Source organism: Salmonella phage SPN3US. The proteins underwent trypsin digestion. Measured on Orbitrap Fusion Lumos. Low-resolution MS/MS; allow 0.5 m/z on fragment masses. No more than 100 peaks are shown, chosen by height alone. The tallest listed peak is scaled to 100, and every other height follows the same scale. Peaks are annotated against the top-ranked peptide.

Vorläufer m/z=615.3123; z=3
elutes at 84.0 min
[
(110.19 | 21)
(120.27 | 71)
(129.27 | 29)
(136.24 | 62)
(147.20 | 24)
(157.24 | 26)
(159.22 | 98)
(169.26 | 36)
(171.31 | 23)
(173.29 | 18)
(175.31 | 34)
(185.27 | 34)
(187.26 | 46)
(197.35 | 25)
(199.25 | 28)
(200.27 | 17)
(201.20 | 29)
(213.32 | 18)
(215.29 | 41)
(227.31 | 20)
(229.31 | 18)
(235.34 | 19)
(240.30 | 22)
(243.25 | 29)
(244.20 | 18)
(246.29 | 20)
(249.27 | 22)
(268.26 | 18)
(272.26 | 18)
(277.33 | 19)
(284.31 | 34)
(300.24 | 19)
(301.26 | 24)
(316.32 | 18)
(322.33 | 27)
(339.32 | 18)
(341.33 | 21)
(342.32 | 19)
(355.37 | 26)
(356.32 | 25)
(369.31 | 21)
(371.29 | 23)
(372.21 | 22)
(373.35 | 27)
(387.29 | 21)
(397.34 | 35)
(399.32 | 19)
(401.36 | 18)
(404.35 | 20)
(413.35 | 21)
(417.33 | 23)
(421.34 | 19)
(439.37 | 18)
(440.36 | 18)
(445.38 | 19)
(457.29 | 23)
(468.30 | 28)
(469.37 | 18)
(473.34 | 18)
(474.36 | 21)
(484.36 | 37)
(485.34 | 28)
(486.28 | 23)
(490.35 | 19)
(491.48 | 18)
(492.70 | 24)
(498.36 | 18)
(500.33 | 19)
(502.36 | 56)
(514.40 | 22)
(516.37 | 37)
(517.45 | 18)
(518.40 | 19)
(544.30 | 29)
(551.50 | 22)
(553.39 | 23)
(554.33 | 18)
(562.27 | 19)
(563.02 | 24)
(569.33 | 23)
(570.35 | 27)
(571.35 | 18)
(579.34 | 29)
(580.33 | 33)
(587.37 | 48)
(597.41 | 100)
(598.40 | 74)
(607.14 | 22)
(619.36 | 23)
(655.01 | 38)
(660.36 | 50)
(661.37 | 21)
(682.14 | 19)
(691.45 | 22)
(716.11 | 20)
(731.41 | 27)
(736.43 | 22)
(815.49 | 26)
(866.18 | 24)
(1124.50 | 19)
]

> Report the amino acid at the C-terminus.
Arginine, written R.

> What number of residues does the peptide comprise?
15 residues long.

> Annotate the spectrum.
175.31 [y(1)]; 404.35 [y(3)]; 397.34 [y(6)²⁺]; 1124.50 [y(9)]; 563.02 [y(9)²⁺]; 619.36 [y(10)²⁺]; 655.01 [y(11)²⁺]; 736.43 [y(12)²⁺]; 607.14 [b(5)]; 500.33 [y(4)-NH3]; 187.26 [b(2) or b(3)²⁺]; 120.27 [imm. F]; 136.24 [imm. Y]; 159.22 [imm. W]

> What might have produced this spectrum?
SVWYALTDDFEITKR
Conf.: very strong, 99%
Other contenders: none close

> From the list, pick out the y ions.
y1, y3, y6, y9, y10, y11 and y12.

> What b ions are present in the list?
b5.

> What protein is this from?
Uncharacterized protein (SPN3US_0165, G5DEQ8), residues 183 to 197.

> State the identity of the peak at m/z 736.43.
The peak at m/z 736.43 is y(12)²⁺: the last 12 residues (YALTDDFEITKR), charge 2+.